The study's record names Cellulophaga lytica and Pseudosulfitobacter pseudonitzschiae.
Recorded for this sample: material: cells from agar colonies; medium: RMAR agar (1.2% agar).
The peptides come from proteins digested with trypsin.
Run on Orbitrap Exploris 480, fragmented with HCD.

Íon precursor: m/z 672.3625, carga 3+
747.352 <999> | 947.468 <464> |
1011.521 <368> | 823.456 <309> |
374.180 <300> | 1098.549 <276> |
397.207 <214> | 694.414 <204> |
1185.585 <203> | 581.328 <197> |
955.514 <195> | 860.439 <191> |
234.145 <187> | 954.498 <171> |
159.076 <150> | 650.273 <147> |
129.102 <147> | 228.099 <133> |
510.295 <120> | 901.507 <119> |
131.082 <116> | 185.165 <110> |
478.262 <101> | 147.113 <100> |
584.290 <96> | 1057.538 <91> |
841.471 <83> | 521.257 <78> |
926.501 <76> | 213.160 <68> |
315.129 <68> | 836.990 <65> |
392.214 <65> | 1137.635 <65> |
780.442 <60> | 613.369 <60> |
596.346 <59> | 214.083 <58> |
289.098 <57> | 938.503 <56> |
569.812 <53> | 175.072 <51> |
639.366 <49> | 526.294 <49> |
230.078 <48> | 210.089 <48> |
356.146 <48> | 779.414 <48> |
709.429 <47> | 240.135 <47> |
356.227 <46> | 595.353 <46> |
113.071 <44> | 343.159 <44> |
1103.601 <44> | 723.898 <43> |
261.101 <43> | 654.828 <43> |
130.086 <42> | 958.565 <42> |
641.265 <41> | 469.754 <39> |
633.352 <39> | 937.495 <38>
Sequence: QKVVSAIDNLSLPEESASK 0.99
Calculated monoisotopic mass: 2014.0582 Da; Bond coverage: 11 of 18; Source protein: Regulatory protein MerR (Celly_0456, F0R9G9); Location: 157-175
Peak annotations:
147.113: y(1)
234.145: y(2)
392.214: y(4)
521.257: y(5)
747.352: y(7)
374.180: y(7)(2+)
860.439: y(8)
947.468: y(9)
356.227: b(3)
613.369: b(6)
841.471: b(8)
955.514: b(9)
478.262: b(9)(2+)
129.102: y(1)-H2O
130.086: y(1)-NH3
240.135: b(2)-NH3
595.353: b(6)-H2O
596.346: b(6)-NH3
709.429: b(7)-NH3
938.503: b(9)-NH3
469.754: b(9)-NH3(2+)
526.294: b(10)-NH3(2+)
1137.635: b(11)-H2O
569.812: b(11)-NH3(2+)
230.078: internal DN
343.159: internal IDN
356.146: internal PEE
Another precursor seems to contribute: ASSSGMELALYSK (2+), giving b(2) 159.076, y(3) 397.207, y(4) 510.295, y(5) 581.328, y(6) 694.414, y(7) 823.456, y(8) 954.498, y(9) 1011.521, y(10) 1098.549, y(11) 1185.585